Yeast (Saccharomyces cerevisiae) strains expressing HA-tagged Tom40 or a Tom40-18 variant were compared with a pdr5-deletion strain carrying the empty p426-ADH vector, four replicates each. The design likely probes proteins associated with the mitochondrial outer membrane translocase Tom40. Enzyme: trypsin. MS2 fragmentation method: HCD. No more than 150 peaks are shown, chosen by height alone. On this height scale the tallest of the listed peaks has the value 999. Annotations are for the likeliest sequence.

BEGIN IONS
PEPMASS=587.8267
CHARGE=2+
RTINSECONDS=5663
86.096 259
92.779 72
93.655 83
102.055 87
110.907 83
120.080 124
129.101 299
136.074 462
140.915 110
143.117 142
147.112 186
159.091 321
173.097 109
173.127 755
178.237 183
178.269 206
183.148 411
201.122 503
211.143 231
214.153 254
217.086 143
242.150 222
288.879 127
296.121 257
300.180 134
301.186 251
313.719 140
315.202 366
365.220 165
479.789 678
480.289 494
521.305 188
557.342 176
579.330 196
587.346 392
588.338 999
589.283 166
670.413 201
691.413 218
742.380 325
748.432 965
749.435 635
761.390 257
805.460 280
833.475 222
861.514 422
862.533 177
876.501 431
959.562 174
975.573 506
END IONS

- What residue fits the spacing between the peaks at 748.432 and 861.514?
  Subtraction gives 113.082, which matches the residue mass of leucine or isoleucine (L/I) (113.084).

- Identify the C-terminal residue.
  Residue: lysine (K).

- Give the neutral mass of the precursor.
  Mass (neutral) 1173.639 Da, computed as (m/z − 1.00728) × 2.

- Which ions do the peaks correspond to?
  * 147.11 = y1 +K
* 365.22 = y3 +FA
* 521.31 = y5 +GV
* 691.41 = y7 +GL
* 748.43 = y8 +G
* 861.51 = y9 +L
* 479.79 = y10 2+ +P
* 217.09 = b2 +ES
* 129.10 = y1-H2O
* 201.12 = y2-NH3
* 296.12 = b3-H2O
* 102.06 = a1
* 86.10 = imm(L/I)
* 120.08 = imm(F)
* 480.29 = y10 2+ M+1
* 749.44 = y8 M+1

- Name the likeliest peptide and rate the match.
  ESPLGGLGVFAK
Estimated probability: 99%
Probably mixed in: TVVAFIVMPAK (2+, m/z 588.35): y3 315.20, y7 805.46, y8 876.50, y9 975.57